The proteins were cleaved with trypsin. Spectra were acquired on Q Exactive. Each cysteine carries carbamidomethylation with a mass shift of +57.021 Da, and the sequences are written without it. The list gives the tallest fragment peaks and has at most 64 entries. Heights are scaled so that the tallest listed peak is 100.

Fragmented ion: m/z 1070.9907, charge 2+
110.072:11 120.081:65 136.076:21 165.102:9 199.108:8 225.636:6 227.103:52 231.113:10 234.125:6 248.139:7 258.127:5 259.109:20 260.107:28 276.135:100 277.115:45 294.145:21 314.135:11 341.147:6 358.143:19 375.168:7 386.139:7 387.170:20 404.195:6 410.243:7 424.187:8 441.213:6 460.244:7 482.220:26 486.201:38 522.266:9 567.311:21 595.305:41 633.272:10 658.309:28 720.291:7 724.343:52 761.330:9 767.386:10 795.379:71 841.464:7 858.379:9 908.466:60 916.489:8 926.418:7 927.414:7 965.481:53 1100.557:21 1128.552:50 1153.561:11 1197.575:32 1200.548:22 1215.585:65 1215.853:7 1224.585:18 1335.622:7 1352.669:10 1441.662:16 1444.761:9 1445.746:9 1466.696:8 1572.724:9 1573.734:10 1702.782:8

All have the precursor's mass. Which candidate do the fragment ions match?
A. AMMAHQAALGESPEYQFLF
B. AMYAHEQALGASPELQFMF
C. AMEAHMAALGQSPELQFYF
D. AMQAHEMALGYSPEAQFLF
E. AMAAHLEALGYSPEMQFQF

E - AMAAHLEALGYSPEMQFQF.

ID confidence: 99%
Fragment assignments: H immonium (110.072), F immonium (120.081), Y immonium (136.076), internal PE-CO (199.108), internal PE (227.103), internal MQ (260.107), y2-H2O (276.135), y2-NH3 (277.115), y2 (294.145), internal SPE (314.135), internal PEM (358.143), internal QFQ (404.195), y3-NH3 (424.187), y3 (441.213), b5 (482.220), internal PEMQ (486.201), a6 (567.311), b6 (595.305), internal PEMQF (633.272), b7 (724.343), internal PEMQFQ (761.330), a8 (767.386), b8 (795.379), b9 (908.466), y7 (926.418), y7 13C (927.414), b10 (965.481), a11 (1100.557), b11 (1128.552), b12-H2O (1197.575), b12 (1215.585), b14 (1441.662), b15 (1572.724), b15 13C (1573.734)